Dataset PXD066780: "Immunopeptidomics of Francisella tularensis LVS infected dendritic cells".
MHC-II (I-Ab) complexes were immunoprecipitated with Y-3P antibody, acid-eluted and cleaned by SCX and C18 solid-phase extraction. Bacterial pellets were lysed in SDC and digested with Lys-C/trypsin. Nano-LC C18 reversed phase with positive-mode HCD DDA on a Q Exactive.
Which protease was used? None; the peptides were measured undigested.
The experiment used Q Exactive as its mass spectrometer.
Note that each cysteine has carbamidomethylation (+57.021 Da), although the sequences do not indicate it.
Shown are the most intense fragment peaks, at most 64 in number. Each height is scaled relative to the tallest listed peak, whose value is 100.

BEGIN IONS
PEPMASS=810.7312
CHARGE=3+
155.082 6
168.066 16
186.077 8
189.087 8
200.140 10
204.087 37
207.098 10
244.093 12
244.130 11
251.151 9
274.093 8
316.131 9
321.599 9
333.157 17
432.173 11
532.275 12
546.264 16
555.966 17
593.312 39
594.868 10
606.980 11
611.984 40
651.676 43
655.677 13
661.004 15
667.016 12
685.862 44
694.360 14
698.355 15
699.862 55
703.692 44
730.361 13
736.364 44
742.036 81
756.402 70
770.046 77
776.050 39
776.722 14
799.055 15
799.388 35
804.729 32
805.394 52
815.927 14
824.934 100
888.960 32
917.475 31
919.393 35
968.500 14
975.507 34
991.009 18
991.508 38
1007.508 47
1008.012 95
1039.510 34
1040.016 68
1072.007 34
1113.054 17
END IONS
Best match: EKEDRRYNPPIIHQGFQDTS
P(correct): 90%
PTMs: none
Calculated mass: 2429.1724 Da
Precursor error: -0.3 ppm
Share of listed intensity explained: 29%
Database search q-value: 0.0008
From protein: C-C motif chemokine 6 (Ccl6, P27784)
Protein positions: 28-47
Observed mass: 2429.172 Da
Residues the ladder does not order: E1-N8, P9-I11, Q17-D18, T19-S20
Labelled peaks:
- b13++, 824.93
- b12++, 756.40
- b11++, 699.86
- b16++ M+1, 991.51
- y8+, 919.39
- precursor-H2O+++, 804.73
- b14++, 888.96
- b15++, 917.48
- b16++, 991.01
- QGF internal, 333.16
- b8++, 546.26
- b13-H2O++, 815.93
- y4-H2O+, 432.17
- y2+, 207.10
- y2-H2O+, 189.09